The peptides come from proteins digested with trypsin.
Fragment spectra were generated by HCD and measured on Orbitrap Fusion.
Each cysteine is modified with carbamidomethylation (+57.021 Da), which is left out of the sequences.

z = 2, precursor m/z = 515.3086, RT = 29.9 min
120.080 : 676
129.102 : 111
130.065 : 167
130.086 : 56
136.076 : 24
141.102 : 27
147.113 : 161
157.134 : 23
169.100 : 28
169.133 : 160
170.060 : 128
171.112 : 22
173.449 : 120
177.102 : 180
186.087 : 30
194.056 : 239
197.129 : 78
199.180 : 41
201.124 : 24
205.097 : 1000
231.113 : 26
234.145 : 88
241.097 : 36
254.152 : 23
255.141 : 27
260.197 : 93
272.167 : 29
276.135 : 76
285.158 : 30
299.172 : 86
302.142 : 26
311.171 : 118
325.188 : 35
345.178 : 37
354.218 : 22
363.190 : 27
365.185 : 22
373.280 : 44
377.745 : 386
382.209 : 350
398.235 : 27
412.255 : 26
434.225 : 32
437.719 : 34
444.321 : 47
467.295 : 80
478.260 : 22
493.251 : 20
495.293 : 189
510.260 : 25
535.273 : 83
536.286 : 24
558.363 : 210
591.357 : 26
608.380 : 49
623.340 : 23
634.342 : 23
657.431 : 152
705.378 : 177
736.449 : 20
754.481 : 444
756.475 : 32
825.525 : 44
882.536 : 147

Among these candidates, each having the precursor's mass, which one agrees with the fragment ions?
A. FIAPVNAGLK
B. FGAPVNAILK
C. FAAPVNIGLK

The answer is B. Series b and y, matched ions: 3 for A, 12 for B and 3 for C.

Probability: 99%
Identified fragments:
imm(F)	120.08
y1-H2O	129.10
y1-NH3	130.09
y1	147.11
int PV-CO	169.13
a2	177.10
int NA	186.09
int PV	197.13
b2	205.10
y2	260.20
b3	276.14
int VNA	285.16
int NAI	299.17
int PVN	311.17
int GAPV	325.19
y3	373.28
y7++	377.75
int APVN	382.21
int NAIL	412.26
y4	444.32
int PVNAI	495.29
y5	558.36
int PVNAIL	608.38
y6	657.43
y7	754.48
y8	825.53
y9	882.54